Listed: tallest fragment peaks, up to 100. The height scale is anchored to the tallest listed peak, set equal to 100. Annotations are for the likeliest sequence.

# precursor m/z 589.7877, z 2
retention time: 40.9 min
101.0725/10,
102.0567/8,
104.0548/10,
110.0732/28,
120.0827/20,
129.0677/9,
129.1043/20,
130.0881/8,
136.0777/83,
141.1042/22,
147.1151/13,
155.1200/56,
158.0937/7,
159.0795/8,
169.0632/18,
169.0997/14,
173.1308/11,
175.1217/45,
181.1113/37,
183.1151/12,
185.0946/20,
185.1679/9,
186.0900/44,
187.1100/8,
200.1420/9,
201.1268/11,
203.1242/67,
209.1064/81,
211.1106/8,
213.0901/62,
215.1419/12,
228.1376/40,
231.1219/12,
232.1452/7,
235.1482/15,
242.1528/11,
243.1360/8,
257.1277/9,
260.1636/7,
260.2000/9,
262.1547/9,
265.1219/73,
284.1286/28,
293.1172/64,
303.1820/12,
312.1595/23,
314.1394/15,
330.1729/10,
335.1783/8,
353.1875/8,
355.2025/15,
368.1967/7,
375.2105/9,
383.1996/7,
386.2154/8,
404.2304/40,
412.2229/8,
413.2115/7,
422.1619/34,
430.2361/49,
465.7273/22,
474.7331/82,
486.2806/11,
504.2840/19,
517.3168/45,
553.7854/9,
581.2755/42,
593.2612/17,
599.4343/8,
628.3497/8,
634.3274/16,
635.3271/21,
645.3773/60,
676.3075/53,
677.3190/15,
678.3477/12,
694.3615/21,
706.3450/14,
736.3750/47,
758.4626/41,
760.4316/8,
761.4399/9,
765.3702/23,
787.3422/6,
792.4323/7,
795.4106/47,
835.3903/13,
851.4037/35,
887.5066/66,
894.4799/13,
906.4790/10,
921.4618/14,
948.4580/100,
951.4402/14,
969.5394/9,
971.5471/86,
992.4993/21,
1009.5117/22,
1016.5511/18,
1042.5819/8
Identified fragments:
ion	m/z
y_6	676.31
precursor-NH3²⁺	581.28
b_2	228.14
imm F	120.08
y_1-H2O	129.10
y_8	951.44
y_1	147.12
imm M	104.05
imm Q	101.07
b_3	375.21
a_2	200.14
y_1-NH3	130.09
b_2-NH3	211.11
imm E	102.06
y_3	335.18
y_7-NH3	787.34
Interpretation: INFQPEDGMK
Match confidence: probable, 90%
Molecular formula: C51H79N13O17S; Calculated monoisotopic mass: 1177.5438 Da; Intensity explained: 12%; From protein: Exodeoxyribonuclease 7 large subunit (xseA, A0A291KHF5); Protein positions: 73-82; Protein's organism: Brochothrix thermosphacta; Stretches of unproven order: I1-N2, P5-D7, G8-M9
Looks chimeric with: YEELQITAGR, 2+, precursor 590.31. Ions: y_1 175.12, y_2 232.15, b_2 293.12, y_3 303.18, y_4 404.23, b_3 422.16, y_5 517.32, y_6 645.38, y_7 758.46, y_8 887.51, y_9 1016.55

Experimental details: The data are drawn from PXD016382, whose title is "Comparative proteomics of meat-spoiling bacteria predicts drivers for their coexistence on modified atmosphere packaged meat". The sample: material: bacterial cells; medium: meat simulation medium; time: exponential growth phase. Peptides were produced with trypsin as the protease. Mass spectrometer: Q Exactive HF-X. Fragmentation method: HCD.